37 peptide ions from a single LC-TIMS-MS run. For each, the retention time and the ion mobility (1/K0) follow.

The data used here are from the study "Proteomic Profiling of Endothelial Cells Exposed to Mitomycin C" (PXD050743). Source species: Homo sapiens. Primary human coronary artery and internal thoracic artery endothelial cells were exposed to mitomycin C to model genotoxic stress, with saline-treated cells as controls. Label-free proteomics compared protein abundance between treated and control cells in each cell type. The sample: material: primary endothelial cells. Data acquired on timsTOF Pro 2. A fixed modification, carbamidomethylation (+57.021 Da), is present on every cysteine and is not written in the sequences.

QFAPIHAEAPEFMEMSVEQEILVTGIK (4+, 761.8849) RT 60.2 min; 1/K0 = 1.076
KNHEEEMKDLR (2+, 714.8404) RT 6.8 min; 1/K0 = 0.991
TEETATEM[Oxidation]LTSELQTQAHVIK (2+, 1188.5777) RT 40.9 min; 1/K0 = 1.322
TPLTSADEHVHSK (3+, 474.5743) RT 8.4 min; 1/K0 = 0.756
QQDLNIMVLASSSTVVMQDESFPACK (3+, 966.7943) RT 59.1 min; 1/K0 = 1.201
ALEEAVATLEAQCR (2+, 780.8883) RT 33.9 min; 1/K0 = 1.119
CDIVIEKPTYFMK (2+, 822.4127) RT 36.3 min; 1/K0 = 1.086
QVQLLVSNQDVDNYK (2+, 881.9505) RT 31.4 min; 1/K0 = 1.098
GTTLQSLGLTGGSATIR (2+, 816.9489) RT 37.3 min; 1/K0 = 1.078
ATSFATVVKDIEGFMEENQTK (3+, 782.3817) RT 61.4 min; 1/K0 = 1.015
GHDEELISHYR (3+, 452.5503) RT 12.1 min; 1/K0 = 0.761
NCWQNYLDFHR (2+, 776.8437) RT 36.9 min; 1/K0 = 1.029
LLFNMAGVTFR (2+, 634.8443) RT 54.7 min; 1/K0 = 0.926
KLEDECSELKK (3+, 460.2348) RT 8.2 min; 1/K0 = 0.739
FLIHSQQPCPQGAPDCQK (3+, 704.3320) RT 17.8 min; 1/K0 = 0.881
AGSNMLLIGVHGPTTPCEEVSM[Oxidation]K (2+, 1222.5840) RT 37.0 min; 1/K0 = 1.297
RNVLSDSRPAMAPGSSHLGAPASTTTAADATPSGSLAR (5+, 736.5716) RT 25.6 min; 1/K0 = 1.039
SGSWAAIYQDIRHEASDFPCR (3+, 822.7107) RT 50.7 min; 1/K0 = 0.990
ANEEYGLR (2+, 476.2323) RT 11.2 min; 1/K0 = 0.809
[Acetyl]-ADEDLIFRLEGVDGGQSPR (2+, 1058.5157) RT 53.7 min; 1/K0 = 1.226
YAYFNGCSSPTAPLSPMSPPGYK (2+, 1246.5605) RT 43.9 min; 1/K0 = 1.253
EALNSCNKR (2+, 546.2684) RT 5.3 min; 1/K0 = 0.872
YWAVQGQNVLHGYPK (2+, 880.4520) RT 31.3 min; 1/K0 = 1.170
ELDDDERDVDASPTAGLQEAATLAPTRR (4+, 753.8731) RT 35.8 min; 1/K0 = 1.022
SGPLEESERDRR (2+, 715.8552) RT 15.1 min; 1/K0 = 1.012
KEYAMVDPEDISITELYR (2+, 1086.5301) RT 50.2 min; 1/K0 = 1.238
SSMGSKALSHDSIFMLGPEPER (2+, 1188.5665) RT 45.8 min; 1/K0 = 1.266
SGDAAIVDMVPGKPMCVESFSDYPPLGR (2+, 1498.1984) RT 53.5 min; 1/K0 = 1.437
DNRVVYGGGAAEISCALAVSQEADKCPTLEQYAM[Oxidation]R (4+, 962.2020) RT 48.4 min; 1/K0 = 1.166
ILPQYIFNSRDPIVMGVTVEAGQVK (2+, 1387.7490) RT 56.0 min; 1/K0 = 1.450
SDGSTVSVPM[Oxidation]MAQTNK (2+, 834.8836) RT 20.1 min; 1/K0 = 1.056
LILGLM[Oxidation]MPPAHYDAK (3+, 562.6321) RT 44.6 min; 1/K0 = 0.866
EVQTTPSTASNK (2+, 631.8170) RT 6.9 min; 1/K0 = 0.925
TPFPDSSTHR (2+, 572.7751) RT 9.9 min; 1/K0 = 0.895
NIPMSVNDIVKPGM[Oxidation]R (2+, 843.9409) RT 33.1 min; 1/K0 = 1.104
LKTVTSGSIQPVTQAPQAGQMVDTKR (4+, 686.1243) RT 24.5 min; 1/K0 = 0.968
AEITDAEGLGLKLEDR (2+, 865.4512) RT 35.2 min; 1/K0 = 1.141